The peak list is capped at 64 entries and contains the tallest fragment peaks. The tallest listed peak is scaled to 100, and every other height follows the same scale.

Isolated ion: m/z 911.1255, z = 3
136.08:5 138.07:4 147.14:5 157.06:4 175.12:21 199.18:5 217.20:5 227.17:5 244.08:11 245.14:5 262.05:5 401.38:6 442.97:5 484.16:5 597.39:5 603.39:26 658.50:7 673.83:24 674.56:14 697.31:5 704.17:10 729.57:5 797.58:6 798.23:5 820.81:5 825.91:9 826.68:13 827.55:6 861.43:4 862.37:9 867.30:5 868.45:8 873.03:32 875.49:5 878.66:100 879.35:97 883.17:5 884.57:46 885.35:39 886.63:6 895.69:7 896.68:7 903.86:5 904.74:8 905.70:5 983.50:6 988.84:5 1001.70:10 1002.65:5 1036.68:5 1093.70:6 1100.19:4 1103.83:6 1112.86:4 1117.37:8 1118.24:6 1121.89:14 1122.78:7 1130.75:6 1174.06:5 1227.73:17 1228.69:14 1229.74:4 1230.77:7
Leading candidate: SSSLGNS[Phospho]PDRGPLRPFVPEQELLR
ID confidence: leaning, 80%
Other possibilities: SS[Phospho]SLGNSPDRGPLRPFVPEQELLR, doubtful, 10%; S[Phospho]SSLGNSPDRGPLRPFVPEQELLR, doubtful, 5%
Same sequence; the site is what is uncertain.
Fragment assignments for the leading candidate: 401.38 y3, 658.50 y5, 884.57 y7, 1130.75 y9, 1227.73 y10, 797.58 y13++, 603.39 y15+++, 673.83 y17+++, 1093.70 y18++, 262.05 b3, 674.56 b13++, 244.08 b3-H2O, 704.17 b14-H3PO4++, 988.84 b19-H3PO4++, 1117.37 b21-H3PO4++, 147.14 a2, 175.12 b2 or y1, 825.91 b16-H3PO4++ or y14++, 878.66 p-H3PO4+++, 1228.69 y10 M+1

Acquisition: Taxonomy: Mus musculus. MS used: Orbitrap Fusion Lumos. Fragment tolerance: 0.5 m/z.